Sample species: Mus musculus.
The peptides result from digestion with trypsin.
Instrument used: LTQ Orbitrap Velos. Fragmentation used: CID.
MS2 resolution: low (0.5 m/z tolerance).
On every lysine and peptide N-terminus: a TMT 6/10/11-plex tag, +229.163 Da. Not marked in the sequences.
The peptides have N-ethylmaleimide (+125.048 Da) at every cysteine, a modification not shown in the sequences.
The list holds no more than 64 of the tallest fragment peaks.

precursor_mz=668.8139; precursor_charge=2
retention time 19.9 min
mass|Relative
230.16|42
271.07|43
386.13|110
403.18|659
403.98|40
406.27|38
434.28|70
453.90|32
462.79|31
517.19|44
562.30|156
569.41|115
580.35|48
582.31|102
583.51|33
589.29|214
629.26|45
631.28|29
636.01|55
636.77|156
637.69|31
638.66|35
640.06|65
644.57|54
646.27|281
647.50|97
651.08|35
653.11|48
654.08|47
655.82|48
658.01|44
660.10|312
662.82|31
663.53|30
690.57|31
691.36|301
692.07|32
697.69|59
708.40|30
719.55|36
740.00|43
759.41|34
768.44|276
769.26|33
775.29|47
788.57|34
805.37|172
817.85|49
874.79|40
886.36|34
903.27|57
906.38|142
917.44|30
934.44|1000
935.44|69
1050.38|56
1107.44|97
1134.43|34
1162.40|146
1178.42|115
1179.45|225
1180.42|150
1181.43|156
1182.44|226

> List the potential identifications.
GFQENECR (very strong)

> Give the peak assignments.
[(386.13, "y2-NH3"), (403.18, "y2"), (403.98, "y2 isotope"), (406.27, "a2"), (434.28, "b2"), (562.30, "b3"), (629.26, "y4-NH3"), (646.27, "y4"), (660.10, "precursor-H2O++"), (691.36, "b4"), (775.29, "y5"), (805.37, "b5"), (886.36, "y6-NH3"), (903.27, "y6"), (917.44, "b6-NH3"), (934.44, "b6"), (935.44, "b6 isotope"), (1050.38, "y7"), (1162.40, "b7")]

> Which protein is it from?
Vacuolar protein sorting-associated protein 41 homolog (Vps41, Q5KU39), residues 325 to 332.